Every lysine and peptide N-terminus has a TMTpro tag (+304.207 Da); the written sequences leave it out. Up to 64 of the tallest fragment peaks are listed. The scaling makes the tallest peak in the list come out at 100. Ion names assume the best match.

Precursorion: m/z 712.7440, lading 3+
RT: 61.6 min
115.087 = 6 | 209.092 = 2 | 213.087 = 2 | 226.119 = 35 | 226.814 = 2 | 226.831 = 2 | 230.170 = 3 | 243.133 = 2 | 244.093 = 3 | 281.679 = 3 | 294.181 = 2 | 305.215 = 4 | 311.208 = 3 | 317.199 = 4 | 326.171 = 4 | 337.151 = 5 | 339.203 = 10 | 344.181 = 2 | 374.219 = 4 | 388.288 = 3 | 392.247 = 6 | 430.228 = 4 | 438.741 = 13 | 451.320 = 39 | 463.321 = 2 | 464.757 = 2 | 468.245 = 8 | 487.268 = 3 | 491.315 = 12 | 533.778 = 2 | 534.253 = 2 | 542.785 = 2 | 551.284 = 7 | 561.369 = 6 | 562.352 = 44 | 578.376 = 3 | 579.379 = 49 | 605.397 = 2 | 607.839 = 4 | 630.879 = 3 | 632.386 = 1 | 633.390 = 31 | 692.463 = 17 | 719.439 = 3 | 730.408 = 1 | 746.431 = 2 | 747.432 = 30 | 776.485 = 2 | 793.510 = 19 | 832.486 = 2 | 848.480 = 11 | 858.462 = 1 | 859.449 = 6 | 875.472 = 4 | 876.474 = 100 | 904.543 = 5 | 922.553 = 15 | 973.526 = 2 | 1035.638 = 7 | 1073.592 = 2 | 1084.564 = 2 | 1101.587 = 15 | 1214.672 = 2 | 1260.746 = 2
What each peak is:
451.32 y(1) +K
579.38 y(2) +Q
692.46 y(3) +L
793.51 y(4) +T
922.55 y(5) +E
1035.64 y(6) +I
1260.75 y(8) +PQ
630.88 y(8)(2+)
392.25 b(1) +S
491.32 b(2) +V
562.35 b(3) +A
633.39 b(4) +A
747.43 b(5) +N
876.47 b(6) +E
973.53 b(7) +P
1101.59 b(8) +Q
1214.67 b(9) +I
561.37 y(2)-H2O
281.68 y(2)-NH3(2+)
776.49 y(4)-NH3
904.54 y(5)-H2O
730.41 b(5)-NH3
858.46 b(6)-H2O
859.45 b(6)-NH3
1084.56 b(8)-NH3
463.32 a(2)
605.40 a(4)
719.44 a(5)
848.48 a(6)
1073.59 a(8)
226.12 internal PQ
243.13 internal IE
244.09 internal NE
326.17 internal IET-H2O
339.20 internal PQI
344.18 internal IET
468.25 internal EPQI
305.22 tag ion
Proposed sequence: SVAANEPQIETLQK, probability 99%
Formula: C81[13C]14H160N20[15N]4O30 | Calculated mass: 2135.2083 Da | Bond coverage: 13 of 13 | Protein match: 5'-nucleotidase (Bd3551, Q6MHJ1) | Location: 368-381 | Organism: Bdellovibrio bacteriovorus | Order not fixed by the main ion series: none

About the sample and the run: Species of origin: Bdellovibrio bacteriovorus HD100. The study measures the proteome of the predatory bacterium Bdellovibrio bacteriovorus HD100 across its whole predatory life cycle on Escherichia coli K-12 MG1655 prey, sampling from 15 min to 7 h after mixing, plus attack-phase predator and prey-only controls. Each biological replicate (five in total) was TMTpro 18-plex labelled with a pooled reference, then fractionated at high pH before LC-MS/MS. Sample details: strain: HD100 and K-12 MG1655; material: cell pellet; genotype: wild type; medium: Ca/HEPES buffer. Digested with trypsin. Mass spectrometer used: Orbitrap Fusion Lumos.